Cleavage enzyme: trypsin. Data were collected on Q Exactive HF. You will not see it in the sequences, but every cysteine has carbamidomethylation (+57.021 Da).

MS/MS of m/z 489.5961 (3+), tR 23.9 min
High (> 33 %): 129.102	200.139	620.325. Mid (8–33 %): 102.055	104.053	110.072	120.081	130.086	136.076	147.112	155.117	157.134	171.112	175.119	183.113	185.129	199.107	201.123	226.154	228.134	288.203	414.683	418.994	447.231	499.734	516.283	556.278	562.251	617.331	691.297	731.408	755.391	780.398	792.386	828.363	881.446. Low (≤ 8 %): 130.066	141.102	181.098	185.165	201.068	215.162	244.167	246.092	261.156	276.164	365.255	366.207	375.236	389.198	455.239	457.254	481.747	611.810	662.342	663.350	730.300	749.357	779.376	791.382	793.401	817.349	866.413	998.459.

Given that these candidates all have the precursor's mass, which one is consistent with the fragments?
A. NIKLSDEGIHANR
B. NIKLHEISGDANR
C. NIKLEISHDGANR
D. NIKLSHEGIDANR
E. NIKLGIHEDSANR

Best fit: E

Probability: 0.99
Assignments: E immonium 102.055, H immonium 110.072, y1+ 175.119, a2+ 200.139, b4-H2O++ 226.154, b2+ 228.134, y7++ 414.683, y4+ 447.231, y9++ 499.734, y10++ 556.278, y5+ 562.251, y11-NH3++ 611.810, y11++ 620.325, y6+ 691.297, y7+ 828.363, y9+ 998.459